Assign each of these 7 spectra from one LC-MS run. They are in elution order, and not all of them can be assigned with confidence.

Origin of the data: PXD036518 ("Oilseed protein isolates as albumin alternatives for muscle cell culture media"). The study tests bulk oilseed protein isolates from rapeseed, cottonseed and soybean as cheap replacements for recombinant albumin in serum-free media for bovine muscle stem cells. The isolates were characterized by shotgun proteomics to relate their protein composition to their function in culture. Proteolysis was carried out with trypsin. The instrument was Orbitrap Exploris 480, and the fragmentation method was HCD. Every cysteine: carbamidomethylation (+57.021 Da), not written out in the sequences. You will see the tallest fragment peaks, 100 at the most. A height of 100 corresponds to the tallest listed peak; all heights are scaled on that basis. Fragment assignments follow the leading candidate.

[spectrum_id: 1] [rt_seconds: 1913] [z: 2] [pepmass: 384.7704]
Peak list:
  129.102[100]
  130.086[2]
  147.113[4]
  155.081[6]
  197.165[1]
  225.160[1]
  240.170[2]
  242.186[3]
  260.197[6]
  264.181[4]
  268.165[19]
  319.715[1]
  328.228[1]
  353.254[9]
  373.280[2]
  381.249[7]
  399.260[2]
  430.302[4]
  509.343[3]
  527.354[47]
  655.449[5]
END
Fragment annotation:
mz,ion
147.11,y1 +K
260.20,y2 +L
373.28,y3 +L
430.30,y4 +G
527.35,y5 +P
264.18,y5(2+)
655.45,y6 +K
328.23,y6(2+)
242.19,b2 +IK
509.34,b5 +PGL
129.10,y1-H2O
130.09,y1-NH3
319.72,y6-NH3(2+)
225.16,b2-NH3
268.17,internal-PGL
381.25,internal-PGLL
Interpretation: IKPGLLK - 90%

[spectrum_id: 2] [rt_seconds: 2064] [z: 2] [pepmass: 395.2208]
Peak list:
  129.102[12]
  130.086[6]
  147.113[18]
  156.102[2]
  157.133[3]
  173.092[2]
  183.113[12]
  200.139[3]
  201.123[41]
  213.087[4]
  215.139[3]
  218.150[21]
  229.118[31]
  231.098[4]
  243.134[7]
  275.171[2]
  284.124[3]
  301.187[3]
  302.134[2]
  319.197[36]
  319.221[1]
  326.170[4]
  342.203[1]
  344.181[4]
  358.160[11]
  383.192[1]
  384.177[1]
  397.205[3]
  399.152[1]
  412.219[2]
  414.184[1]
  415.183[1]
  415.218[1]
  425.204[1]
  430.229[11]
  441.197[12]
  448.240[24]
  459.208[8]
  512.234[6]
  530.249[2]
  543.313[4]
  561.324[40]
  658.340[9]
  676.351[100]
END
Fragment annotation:
mz,ion
147.11,y1 +K
218.15,y2 +A
319.20,y3 +T
448.24,y4 +E
561.32,y5 +I
676.35,y6 +D
229.12,b2 +ID
342.20,b3 +I
129.10,y1-H2O
130.09,y1-NH3
200.14,y2-H2O
301.19,y3-H2O
430.23,y4-H2O
543.31,y5-H2O
658.34,y6-H2O
201.12,a2
173.09,internal-TA
213.09,internal-ET-H2O
215.14,internal-IE-CO
231.10,internal-ET
243.13,internal-IE
284.12,internal-ETA-H2O
302.13,internal-ETA
326.17,internal-IET-H2O
344.18,internal-IET
358.16,internal-DIE
415.22,internal-IETA
459.21,internal-DIET
Interpretation: IDIETAK - 95%

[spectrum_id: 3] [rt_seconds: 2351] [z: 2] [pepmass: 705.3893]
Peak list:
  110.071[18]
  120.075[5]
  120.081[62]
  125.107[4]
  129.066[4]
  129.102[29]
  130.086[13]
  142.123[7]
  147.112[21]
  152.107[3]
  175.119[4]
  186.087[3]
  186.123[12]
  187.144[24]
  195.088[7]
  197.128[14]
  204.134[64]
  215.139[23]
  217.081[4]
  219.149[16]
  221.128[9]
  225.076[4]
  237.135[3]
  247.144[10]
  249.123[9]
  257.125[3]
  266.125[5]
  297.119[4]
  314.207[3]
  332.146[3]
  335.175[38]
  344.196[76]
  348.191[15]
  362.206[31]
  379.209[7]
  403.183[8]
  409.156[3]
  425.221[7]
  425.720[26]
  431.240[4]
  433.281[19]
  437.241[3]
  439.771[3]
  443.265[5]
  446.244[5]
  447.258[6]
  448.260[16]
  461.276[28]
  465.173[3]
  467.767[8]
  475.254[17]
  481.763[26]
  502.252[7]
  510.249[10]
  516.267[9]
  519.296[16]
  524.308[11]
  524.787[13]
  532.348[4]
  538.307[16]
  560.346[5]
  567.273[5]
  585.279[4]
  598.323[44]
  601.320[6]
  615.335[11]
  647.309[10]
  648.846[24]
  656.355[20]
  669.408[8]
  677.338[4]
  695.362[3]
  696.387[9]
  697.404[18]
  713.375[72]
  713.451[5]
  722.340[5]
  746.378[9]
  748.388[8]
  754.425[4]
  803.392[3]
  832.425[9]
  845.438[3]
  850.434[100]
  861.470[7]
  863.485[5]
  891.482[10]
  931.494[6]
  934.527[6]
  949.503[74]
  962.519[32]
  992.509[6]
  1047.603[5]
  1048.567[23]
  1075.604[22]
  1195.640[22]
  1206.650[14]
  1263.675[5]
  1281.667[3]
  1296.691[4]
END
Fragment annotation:
mz,ion
147.11,y1 +K
204.13,y2 +G
335.18,y3 +M
448.26,y4 +L
519.30,y5 +A
656.36,y6 +H
713.38,y7 +G
850.43,y8 +H
425.72,y8(2+)
949.50,y9 +V
475.25,y9(2+)
1048.57,y10 +V
524.79,y10(2+)
1195.64,y11 +F
598.32,y11(2+)
1296.69,y12 +T
648.85,y12(2+)
215.14,b2 +LT
362.21,b3 +F
461.28,b4 +V
560.35,b5 +V
697.40,b6 +H
754.43,b7 +G
891.48,b8 +H
446.24,b8(2+)
962.52,b9 +A
481.76,b9(2+)
1075.60,b10 +L
538.31,b10(2+)
1206.65,b11 +M
1263.68,b12 +G
129.10,y1-H2O
130.09,y1-NH3
186.12,y2-H2O
197.13,b2-H2O
344.20,b3-H2O
443.27,b4-H2O
437.24,b8-H2O(2+)
187.14,a2
433.28,a4
532.35,a5
669.41,a6
863.49,a8
934.53,a9
1047.60,a10
696.39,parent-H2O(2+)
195.09,internal-HG
219.15,internal-FV-CO
221.13,internal-TF-CO
237.14,internal-VH
247.14,internal-FV
249.12,internal-TF
266.13,internal-GHA
332.15,internal-HGH
348.19,internal-TFV
379.21,internal-GHAL
403.18,internal-HGHA
447.26,internal-TFVV
110.07,imm(H)
120.08,imm(F)
Interpretation: LTFVVHGHALMGK - 99%

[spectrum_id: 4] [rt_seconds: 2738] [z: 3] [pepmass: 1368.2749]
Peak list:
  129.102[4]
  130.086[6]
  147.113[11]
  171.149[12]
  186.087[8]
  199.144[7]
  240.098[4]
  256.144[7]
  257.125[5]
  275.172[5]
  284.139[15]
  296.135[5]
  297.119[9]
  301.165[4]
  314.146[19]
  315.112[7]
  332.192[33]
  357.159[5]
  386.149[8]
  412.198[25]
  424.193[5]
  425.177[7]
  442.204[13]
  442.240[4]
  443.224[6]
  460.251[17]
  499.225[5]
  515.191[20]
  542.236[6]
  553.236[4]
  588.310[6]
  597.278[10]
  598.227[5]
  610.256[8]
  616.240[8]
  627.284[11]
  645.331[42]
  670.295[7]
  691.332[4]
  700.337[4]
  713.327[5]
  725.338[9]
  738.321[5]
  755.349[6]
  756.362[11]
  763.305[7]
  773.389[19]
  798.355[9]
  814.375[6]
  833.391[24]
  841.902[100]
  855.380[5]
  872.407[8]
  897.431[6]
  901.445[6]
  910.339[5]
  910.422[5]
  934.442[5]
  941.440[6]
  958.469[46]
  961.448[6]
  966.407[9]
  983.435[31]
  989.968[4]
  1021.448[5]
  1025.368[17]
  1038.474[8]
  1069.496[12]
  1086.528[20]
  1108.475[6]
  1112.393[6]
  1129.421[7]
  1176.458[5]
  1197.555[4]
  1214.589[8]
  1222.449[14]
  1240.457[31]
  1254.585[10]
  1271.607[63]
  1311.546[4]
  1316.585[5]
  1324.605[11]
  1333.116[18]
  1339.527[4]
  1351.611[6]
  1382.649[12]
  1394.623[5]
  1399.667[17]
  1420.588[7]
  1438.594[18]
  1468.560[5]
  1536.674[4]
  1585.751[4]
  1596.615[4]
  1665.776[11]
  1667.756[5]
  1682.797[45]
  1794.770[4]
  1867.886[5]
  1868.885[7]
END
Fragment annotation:
mz,ion
147.11,y1 +K
275.17,y2 +Q
332.19,y3 +G
460.25,y4 +Q
588.31,y5 +Q
645.33,y6 +G
773.39,y7 +Q
901.45,y8 +Q
958.47,y9 +G
1086.53,y10 +Q
1214.59,y11 +Q
1271.61,y12 +G
1399.67,y13 +Q
700.34,y13(2+)
1585.75,y14 +W
1682.80,y15 +P
841.90,y15(2+)
1867.89,y17 +GQ
934.44,y17(2+)
1333.12,y24(2+)
199.14,b2 +VV
713.33,b7
814.38,b8 +T
961.45,b9 +F
1108.48,b10 +M[Oxidation]
1438.59,b13 +DSQ
129.10,y1-H2O
130.09,y1-NH3
442.24,y4-H2O
443.22,y4-NH3
756.36,y7-NH3
941.44,y9-NH3
1069.50,y10-NH3
1197.56,y11-NH3
1254.59,y12-NH3
1382.65,y13-NH3
1665.78,y15-NH3
833.39,y15-NH3(2+)
1324.61,y24-NH3(2+)
1420.59,b13-H2O
171.15,a2
186.09,internal-QG
256.14,internal-PW-CO
257.13,internal-QQ
284.14,internal-PW
314.15,internal-QGQ
315.11,internal-PGC
357.16,internal-QPM
386.15,internal-PGCA
412.20,internal-QPW
442.20,internal-QGQQ
515.19,internal-PGCAE
542.24,internal-PMQGQ
597.28,internal-PWQGQ
616.24,internal-PGCAET
670.30,internal-PMQGQQ
725.34,internal-PWQGQQ
1868.89,y17+i
Interpretation: VVPGCAETFM[Oxidation]DSQPMQGQQQGQPWQGQQGQQGQQGQK - 99%

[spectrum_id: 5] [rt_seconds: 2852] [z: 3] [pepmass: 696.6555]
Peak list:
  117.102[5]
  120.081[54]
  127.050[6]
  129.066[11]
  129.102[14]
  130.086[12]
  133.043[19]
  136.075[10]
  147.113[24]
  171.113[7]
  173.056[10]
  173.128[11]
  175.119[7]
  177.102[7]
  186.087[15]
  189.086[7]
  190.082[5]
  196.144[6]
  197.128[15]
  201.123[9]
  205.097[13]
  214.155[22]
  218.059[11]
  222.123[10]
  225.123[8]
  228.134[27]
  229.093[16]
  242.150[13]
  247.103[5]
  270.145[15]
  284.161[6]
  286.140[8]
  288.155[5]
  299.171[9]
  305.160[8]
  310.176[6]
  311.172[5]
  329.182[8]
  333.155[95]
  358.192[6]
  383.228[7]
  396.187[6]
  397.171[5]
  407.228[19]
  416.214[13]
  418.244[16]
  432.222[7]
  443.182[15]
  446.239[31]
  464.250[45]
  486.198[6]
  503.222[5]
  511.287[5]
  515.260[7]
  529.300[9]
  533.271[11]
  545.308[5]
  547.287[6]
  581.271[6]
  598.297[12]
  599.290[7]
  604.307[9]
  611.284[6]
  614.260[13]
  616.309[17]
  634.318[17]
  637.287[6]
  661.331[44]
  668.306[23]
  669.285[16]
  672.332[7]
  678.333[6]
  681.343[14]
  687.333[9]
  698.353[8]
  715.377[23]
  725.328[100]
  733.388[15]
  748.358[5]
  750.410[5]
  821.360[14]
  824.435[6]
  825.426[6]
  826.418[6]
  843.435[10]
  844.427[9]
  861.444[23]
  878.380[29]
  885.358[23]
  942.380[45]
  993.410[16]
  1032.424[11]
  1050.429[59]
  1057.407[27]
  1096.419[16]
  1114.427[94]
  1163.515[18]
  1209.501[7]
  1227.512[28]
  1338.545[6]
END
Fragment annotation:
mz,ion
147.11,y1 +K
310.18,y2 +Y
407.23,y3 +P
464.25,y4 +G
611.28,y5 +M[Oxidation]
668.31,y6 +G
725.33,y7 +G
885.36,y8 +C
443.18,y8(2+)
942.38,y9 +G
1057.41,y10 +D
1114.43,y11 +G
1227.51,y12 +I
614.26,y12(2+)
205.10,b2 +FG
333.16,b3 +Q
446.24,b4 +I
533.27,b5 +S
634.32,b6 +T
733.39,b7 +V
861.44,b8 +Q
129.10,y1-H2O
130.09,y1-NH3
547.29,y5-CH4SO
604.31,y6-CH4SO
661.33,y7-CH4SO
821.36,y8-CH4SO
878.38,y9-CH4SO
993.41,y10-CH4SO
1050.43,y11-CH4SO
1096.42,y11-H2O
1163.52,y12-CH4SO
1209.50,y12-H2O
1338.55,y13-NH3
669.29,y13-H2O(2+)
515.26,b5-H2O
616.31,b6-H2O
715.38,b7-H2O
843.44,b8-H2O
177.10,a2
305.16,a3
418.24,a4
171.11,internal-IG
173.06,internal-GD
173.13,internal-IS-CO
186.09,internal-GQ
189.09,internal-ST
201.12,internal-IS
214.16,internal-QI-CO
218.06,internal-GC
228.13,internal-VQ
242.15,internal-QI
270.15,internal-STV-H2O
286.14,internal-IGD
288.16,internal-STV
299.17,internal-GQI
311.17,internal-QIS-H2O
329.18,internal-QIS
416.21,internal-STVQ
120.08,imm(F)
133.04,imm(C(cam))
136.08,imm(Y)
Interpretation: FGQISTVQIGDGCGGM[Oxidation]GPYK - 99%

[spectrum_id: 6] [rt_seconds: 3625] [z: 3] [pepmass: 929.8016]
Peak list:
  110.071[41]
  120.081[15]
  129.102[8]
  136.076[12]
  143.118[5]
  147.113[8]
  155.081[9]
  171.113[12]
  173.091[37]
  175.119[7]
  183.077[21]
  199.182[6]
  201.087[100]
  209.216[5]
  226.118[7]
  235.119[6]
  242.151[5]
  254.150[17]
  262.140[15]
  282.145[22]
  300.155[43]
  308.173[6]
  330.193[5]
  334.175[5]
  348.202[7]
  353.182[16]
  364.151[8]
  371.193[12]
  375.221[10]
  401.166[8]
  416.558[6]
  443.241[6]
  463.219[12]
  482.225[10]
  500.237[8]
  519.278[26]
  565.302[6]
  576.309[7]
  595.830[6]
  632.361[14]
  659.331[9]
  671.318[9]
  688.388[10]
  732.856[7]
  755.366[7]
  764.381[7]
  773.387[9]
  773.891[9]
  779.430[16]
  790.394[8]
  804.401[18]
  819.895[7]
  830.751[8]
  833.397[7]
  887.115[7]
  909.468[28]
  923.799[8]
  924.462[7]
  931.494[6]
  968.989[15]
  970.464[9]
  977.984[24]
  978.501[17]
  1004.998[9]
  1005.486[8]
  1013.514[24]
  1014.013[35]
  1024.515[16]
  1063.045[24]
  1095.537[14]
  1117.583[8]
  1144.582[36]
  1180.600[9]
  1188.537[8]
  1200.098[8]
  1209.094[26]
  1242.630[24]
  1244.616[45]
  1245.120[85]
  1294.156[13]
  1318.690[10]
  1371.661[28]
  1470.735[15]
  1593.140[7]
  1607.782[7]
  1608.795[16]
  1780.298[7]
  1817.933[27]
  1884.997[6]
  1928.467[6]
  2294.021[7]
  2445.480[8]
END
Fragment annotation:
mz,ion
147.11,y1 +K
262.14,y2 +D
375.22,y3 +L
519.28,y5 +GS
632.36,y6 +L
779.43,y7 +F
1024.52,y9 +NM
1095.54,y10 +A
1242.63,y11 +F
1371.66,y12 +E
1470.74,y13 +V
1607.78,y14 +H
804.40,y14(2+)
1817.93,y16 +PI
909.47,y16(2+)
977.98,y17(2+) +H
1013.51,y18(2+) +A
1063.05,y19(2+) +V
1144.58,y20(2+) +Y
1209.09,y21(2+) +E
1244.62,y22(2+) +A
1294.16,y23(2+) +V
201.09,b2 +EA
300.16,b3 +V
371.19,b4 +A
500.24,b5 +E
833.40,b8 +YVA
970.46,b9 +H
1180.60,b11 +PI
659.33,b12(2+) +H
773.39,b14(2+) +VE
1005.00,b18(2+)
129.10,y1-H2O
308.17,y6-NH3(2+)
968.99,y17-H2O(2+)
1200.10,y21-H2O(2+)
183.08,b2-H2O
282.15,b3-H2O
353.18,b4-H2O
482.23,b5-H2O
764.38,b14-H2O(2+)
173.09,a2
923.80,parent-H2O(3+)
143.12,internal-AV-CO
171.11,internal-AV
235.12,internal-HP
242.15,internal-AVA
334.18,internal-YVA
348.20,internal-HPI
364.15,internal-AEY
463.22,internal-VAEY
110.07,imm(H)
120.08,imm(F)
136.08,imm(Y)
773.89,b14(2+)+i
1014.01,y18(2+)+i
1245.12,y22(2+)+i
Interpretation: EAVAEYVAHPIHVEFANMFLGSLDK - 70%; else EAVAEYVAHPLHVEFANMFLGSLDK - 30%
The sequence fits with Ile and with Leu.

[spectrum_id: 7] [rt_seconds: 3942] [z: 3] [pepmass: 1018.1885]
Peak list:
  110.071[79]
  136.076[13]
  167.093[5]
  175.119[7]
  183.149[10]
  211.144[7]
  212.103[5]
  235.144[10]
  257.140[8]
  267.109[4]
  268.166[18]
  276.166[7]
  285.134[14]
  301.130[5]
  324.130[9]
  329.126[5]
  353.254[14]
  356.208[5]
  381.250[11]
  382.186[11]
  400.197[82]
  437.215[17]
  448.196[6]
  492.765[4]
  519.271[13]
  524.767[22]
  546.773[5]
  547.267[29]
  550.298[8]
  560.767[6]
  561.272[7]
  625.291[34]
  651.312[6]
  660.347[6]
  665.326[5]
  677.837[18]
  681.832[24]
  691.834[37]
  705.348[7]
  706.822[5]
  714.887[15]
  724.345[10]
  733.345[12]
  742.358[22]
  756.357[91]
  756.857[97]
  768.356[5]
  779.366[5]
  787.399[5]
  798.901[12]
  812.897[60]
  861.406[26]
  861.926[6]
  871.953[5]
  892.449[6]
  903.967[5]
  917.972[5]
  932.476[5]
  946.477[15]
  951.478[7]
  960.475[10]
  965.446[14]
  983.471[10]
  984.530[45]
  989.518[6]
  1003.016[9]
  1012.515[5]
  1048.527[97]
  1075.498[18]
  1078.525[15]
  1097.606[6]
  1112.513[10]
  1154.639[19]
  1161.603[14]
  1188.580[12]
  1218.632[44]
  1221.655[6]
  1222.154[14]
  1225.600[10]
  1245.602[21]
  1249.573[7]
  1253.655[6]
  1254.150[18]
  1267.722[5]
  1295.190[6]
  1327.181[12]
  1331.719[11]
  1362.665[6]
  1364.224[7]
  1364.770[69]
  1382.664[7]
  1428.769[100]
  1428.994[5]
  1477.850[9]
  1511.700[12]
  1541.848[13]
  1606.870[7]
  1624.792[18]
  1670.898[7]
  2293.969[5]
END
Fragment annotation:
mz,ion
175.12,y1 +R
276.17,y2 +T
724.35,y6
951.48,y8 +NI
1048.53,y9 +P
524.77,y9(2+)
1161.60,y10 +L
1218.63,y11 +G
1331.72,y12 +I
1428.77,y13 +P
714.89,y13(2+)
1541.85,y14 +L
1670.90,y15 +E
1253.66,y22(2+)
1327.18,y23(2+) +F
400.20,b3 +VYH
547.27,b4 +F
733.35,b5 +W
861.41,b6 +Q
960.48,b7 +V
1075.50,b8 +D
1188.58,b9 +L
1245.60,b10 +G
1382.66,b11 +H
691.83,b11(2+)
1511.70,b12 +E
756.36,b12(2+)
1624.79,b13 +L
812.90,b13(2+)
917.97,b15(2+) +PI
946.48,b16(2+) +G
1003.02,b17(2+) +L
660.35,y6-CH4SO
984.53,y9-CH4SO
492.77,y9-CH4SO(2+)
1097.61,y10-CH4SO
1154.64,y11-CH4SO
1267.72,y12-CH4SO
1364.77,y13-CH4SO
1477.85,y14-CH4SO
1221.66,y22-CH4SO(2+)
1295.19,y23-CH4SO(2+)
382.19,b3-H2O
235.14,a2
519.27,a4
705.35,a5
932.48,a7
1012.52,parent-NH3(3+)
183.15,internal-LP-CO
211.14,internal-LP
212.10,internal-PN
257.14,internal-HF-CO
267.11,internal-HE
268.17,internal-PIG
285.13,internal-HF
301.13,internal-YH
324.13,internal-GHE
381.25,internal-LPIG
437.22,internal-LGHE
448.20,internal-YHF
110.07,imm(H)
136.08,imm(Y)
756.86,b12(2+)+i
1222.15,y22-CH4SO(2+)+i
1254.15,y22(2+)+i
Interpretation: VYHFWQVDLGHELPIGLPNIMM[Oxidation]AVTR - 50%; else VYHFWQVDLGHELPIGLPNIM[Oxidation]MAVTR - 50%
Positional isomers that this scan does not fully resolve.